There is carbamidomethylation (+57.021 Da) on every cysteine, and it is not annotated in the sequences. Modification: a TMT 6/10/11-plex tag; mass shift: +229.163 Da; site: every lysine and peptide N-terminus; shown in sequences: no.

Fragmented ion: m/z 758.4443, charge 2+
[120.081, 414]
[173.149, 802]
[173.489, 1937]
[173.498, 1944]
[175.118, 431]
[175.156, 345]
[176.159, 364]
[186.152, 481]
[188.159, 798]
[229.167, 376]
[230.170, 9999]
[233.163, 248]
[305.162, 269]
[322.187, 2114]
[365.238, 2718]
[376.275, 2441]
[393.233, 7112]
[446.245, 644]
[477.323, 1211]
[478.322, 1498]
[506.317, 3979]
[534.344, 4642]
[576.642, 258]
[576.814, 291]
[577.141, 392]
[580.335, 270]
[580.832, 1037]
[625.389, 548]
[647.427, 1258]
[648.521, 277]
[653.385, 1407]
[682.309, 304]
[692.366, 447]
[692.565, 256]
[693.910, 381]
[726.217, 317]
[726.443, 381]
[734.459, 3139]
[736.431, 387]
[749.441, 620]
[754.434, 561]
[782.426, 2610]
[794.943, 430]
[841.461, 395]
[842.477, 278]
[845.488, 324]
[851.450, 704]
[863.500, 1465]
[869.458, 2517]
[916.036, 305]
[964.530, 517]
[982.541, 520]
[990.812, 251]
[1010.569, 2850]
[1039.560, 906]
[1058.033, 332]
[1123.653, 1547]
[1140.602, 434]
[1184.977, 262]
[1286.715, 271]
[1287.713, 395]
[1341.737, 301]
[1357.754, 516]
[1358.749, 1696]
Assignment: YIFESIGTK
Confidence in the match: 0.99
Close rivals: none found
Calculated mass: 1514.8750 Da; Error: -0.6 ppm; Share of listed intensity explained: 73%; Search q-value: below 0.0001; Measured neutral mass: 1514.874 Da
Peaks accounted for:
120.081 imm(F)
230.170 tag ion
365.238 a1
376.275 y1
393.233 b1
477.323 y2
478.322 a2
506.317 b2
534.344 y3
625.389 a3
647.427 y4
653.385 b3
734.459 y5
749.441 precursor-H2O^2
754.434 a4
782.426 b4
841.461 a5
845.488 y6-H2O
851.450 b5-H2O
863.500 y6
869.458 b5
964.530 b6-H2O
982.541 b6
1010.569 y7
1039.560 b7
1123.653 y8
1140.602 b8

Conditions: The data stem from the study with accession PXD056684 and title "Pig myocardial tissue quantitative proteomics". Species: Sus scrofa domesticus. Sample conditions: strain: Large White; material: myocardial tissue. Digestion protease: trypsin. For these measurements the instrument was Orbitrap Fusion and fragmentation was done by HCD.